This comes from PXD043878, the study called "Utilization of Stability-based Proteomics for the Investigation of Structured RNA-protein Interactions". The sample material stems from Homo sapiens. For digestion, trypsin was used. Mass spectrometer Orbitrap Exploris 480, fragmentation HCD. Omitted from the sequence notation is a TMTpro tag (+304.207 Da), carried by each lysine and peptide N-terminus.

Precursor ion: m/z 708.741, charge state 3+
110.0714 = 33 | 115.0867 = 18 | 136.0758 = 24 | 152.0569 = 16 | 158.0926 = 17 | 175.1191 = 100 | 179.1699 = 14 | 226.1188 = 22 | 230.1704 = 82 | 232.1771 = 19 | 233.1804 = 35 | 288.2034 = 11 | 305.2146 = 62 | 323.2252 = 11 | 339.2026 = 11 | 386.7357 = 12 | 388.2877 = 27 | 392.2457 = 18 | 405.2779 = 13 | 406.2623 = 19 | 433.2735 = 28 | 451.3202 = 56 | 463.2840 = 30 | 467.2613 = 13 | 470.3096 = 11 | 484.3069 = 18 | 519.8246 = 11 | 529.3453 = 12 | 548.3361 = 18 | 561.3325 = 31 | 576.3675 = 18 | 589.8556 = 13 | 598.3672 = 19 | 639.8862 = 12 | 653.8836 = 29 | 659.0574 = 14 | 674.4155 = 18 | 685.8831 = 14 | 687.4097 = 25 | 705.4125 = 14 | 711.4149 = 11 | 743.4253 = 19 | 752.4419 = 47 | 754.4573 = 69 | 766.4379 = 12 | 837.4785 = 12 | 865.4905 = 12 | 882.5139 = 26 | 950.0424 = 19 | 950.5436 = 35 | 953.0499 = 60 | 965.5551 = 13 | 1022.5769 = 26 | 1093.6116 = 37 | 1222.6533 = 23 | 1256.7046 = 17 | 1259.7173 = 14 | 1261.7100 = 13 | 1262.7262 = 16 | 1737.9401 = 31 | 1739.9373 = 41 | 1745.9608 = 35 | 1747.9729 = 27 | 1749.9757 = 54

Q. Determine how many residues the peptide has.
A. The peptide has 13 residues.

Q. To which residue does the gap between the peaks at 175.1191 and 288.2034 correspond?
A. Measured gap 113.0843 versus residue mass 113.0841: a match to leucine or isoleucine (L/I).

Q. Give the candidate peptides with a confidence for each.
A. TKEAGM[Oxidation]QPQLQIR (0.99)

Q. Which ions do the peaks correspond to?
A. 158.0926 -> y1-17, 175.1191 -> y1, 288.2034 -> y2, 305.2146 -> tag ion, 339.2026 -> internal PQL, 406.2623 -> b1, 467.2613 -> internal QPQL, 484.3069 -> b3(2+), 519.8246 -> b4(2+), 529.3453 -> y4, 548.3361 -> b5(2+), 685.8831 -> b7(2+), 687.4097 -> parent-64(3+), 754.4573 -> y6, 865.4905 -> y7-17, 882.5139 -> y7, 965.5551 -> y8-64, 1022.5769 -> y9-64, 1093.6116 -> y10-64, 1222.6533 -> y11-64

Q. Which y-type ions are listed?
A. y1, y2, y4, y6 and y7.

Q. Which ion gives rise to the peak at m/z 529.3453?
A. At m/z 529.3453 the ion is y4, which denotes the last 4 residues (LQIR), charge 1+.

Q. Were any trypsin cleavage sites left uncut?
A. Uncut after K2; total 1.